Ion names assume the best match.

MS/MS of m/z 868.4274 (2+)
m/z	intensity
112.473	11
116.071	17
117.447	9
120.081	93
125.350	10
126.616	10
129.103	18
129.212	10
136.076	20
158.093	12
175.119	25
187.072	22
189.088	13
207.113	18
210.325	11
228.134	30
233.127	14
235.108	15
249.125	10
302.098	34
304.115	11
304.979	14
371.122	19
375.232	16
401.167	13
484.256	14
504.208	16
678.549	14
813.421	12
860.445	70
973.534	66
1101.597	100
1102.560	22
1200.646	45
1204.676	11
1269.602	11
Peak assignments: 175.119 (y1 +R) | 375.232 (y3 +SI) | 860.445 (y7) | 973.534 (y8 +I) | 1101.597 (y9 +Q) | 1200.646 (y10 +V) | 235.108 (b2 +FS) | 158.093 (y1-NH3) | 207.113 (a2) | 187.072 (internal GE) | 228.134 (internal VQ) | 302.098 (internal DGE) | 401.167 (internal DGEV) | 120.081 (immonium F)
Top hit: FSDGEVQINIEESIR, probability 99%
Matched intensity: 65%
Cleavages seen: 7 of 14
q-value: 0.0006
Species: Bacillus subtilis
Precursor neutral mass: 1734.840 Da
Order not fixed by the main ion series: F1-S2, D3-E5, N9-E12, S13-I14

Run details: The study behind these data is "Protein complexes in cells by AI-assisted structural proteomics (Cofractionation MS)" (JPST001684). The sample was taken from Bacillus subtilis subsp. subtilis str. 168. Conditions of this sample: strain: 168. Proteolytic enzyme: trypsin. What were the spectra measured on? Q Exactive.